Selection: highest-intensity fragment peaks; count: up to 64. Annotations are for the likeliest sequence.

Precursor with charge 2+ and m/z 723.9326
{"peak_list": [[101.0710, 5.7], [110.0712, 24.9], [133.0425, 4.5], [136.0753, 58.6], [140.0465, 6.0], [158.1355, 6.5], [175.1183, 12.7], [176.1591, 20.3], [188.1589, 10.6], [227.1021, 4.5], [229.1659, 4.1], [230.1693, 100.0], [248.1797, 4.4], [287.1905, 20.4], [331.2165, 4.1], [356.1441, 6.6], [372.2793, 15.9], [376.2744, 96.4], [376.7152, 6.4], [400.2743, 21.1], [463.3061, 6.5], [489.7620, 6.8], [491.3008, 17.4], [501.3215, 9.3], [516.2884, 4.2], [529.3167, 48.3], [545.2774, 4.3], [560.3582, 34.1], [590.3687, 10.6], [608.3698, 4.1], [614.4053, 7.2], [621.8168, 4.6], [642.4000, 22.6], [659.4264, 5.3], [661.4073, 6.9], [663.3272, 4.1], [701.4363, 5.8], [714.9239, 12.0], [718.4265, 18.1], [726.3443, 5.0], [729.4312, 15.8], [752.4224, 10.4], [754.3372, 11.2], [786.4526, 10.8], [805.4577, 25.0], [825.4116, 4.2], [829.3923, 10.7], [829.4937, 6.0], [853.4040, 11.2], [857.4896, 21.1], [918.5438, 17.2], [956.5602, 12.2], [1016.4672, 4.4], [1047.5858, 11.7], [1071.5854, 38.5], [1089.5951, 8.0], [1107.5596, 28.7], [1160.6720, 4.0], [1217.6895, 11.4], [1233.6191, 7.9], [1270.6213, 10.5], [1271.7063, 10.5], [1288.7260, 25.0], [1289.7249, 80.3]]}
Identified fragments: 230.17 (tag ion), 376.27 (y1), 529.32 (b3), 1071.59 (b9), 805.46 (y6), 642.40 (b4), 857.49 (b7), 400.27 (b2), 287.19 (b1), 718.43 (y5), 491.30 (y2), 918.54 (y7), 372.28 (a2), 729.43 (b5), 956.56 (b8), 714.92 (precursor-H2O++), 1047.59 (y8), 786.45 (b6), 590.37 (y3), 501.32 (a3), 614.41 (a4), 661.41 (y4), 829.49 (a7), 701.44 (a5), 1160.67 (y9)
First choice: [TMT6plex]-GLELSGAVDK[TMT6plex] (prob. 0.99)
Modified residues: a TMT 6/10/11-plex tag on the N-terminus and a TMT 6/10/11-plex tag on K10
Molecular formula: C58[13C]8H113N13[15N]2O20
Theoretical neutral mass: 1445.8495 Da
Precursor mass error: +0.8 ppm
Intensity explained: 54%
Backbone bonds with an ion: 9 of 9
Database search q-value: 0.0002
Protein: Vinculin (NEMVEDRAFT_v1g245872, A7SKI3)
Residues: 345-354
Measured neutral mass: 1445.851 Da
Order taken from the database: none

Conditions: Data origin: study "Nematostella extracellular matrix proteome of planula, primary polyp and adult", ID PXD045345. Derived from Nematostella vectensis. The sample: material: decellularized mesoglea (extracellular matrix). The enzyme used for digestion was trypsin. Note that the instrument was Q Exactive.